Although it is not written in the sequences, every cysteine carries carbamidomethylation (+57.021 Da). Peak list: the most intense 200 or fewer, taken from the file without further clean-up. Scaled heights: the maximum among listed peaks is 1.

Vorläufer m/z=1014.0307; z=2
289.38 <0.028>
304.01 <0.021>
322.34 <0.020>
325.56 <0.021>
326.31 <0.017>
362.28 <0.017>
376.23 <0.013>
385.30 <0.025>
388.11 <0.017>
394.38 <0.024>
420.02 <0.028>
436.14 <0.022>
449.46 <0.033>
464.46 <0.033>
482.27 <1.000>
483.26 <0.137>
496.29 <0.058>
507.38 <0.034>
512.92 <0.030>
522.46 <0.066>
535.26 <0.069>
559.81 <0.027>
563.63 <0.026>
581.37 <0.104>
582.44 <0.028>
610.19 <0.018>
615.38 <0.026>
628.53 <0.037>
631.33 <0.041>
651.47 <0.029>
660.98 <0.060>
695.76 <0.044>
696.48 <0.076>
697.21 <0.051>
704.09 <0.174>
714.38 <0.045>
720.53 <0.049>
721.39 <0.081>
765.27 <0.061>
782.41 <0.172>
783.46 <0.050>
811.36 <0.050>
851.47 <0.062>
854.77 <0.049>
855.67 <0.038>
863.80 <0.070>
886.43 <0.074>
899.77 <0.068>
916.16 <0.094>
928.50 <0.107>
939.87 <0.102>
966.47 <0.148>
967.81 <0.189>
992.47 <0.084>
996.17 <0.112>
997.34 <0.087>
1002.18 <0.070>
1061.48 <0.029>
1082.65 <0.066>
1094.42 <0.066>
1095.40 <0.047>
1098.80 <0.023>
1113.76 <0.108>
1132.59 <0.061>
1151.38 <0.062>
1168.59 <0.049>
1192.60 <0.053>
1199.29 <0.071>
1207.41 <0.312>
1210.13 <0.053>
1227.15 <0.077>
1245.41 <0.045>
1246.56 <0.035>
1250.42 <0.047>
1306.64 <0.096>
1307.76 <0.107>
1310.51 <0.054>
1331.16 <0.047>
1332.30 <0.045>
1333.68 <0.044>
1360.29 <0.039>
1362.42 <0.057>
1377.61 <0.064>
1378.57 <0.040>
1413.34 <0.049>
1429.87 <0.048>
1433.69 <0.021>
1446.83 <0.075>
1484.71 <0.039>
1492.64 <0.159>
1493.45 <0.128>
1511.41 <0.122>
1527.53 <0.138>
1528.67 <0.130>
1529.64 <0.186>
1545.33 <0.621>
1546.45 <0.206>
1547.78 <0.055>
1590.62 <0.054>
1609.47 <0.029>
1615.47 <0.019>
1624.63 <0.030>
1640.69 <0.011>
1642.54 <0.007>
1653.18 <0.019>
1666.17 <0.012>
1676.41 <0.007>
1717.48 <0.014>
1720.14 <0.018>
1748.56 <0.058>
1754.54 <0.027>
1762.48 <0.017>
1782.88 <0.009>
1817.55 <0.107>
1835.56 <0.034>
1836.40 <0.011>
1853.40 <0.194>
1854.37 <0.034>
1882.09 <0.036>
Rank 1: ANDYAN(deam)AVLQALSNVPPLR (confidence 0.85)
Modified residues: deamidation on N6; Formula: C89H143N25O29; Monoisotopic mass: 2026.0484 Da; Error: -0.7 ppm; Matched intensity: 48%; Cleavages seen: 11 of 18; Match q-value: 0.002; Protein: Ubiquitin carboxyl-terminal hydrolase 39 (USP39, Q53GS9); Precursor neutral mass: 2026.047 Da; Stretches of unproven order: A1-A5, S13-N14, P17-R19
Identified fragments: y3 385.30, a4 436.14, y4 482.27, y4 13C 483.26, b5 535.26, y5 581.37, y5 13C 582.44, b7-NH3 704.09, b7 721.39, y7-NH3 765.27, y7 782.41, y7 13C 783.46, b9-NH3 916.16, y9 966.47, b10 1061.48, y10 1094.42, y10 13C 1095.40, b11 1132.59, y11 1207.41, b12 1245.41, b12 13C 1246.56, y12 1306.64, y13 1377.61, y13 13C 1378.57, y14 1492.64, y14 13C 1493.45, b15-H2O 1527.53, b15 1545.33, b15 13C 1546.45, b16-H2O 1624.63

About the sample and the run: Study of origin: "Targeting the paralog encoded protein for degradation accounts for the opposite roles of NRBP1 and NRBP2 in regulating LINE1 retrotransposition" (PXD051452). Taxonomy: Homo sapiens. Sample conditions: strain: MCF-7; material: cells; extract: immunoprecipitate, in-gel trypsin digest. The digesting enzyme was trypsin. Expect fragment mass errors of up to 0.5 m/z.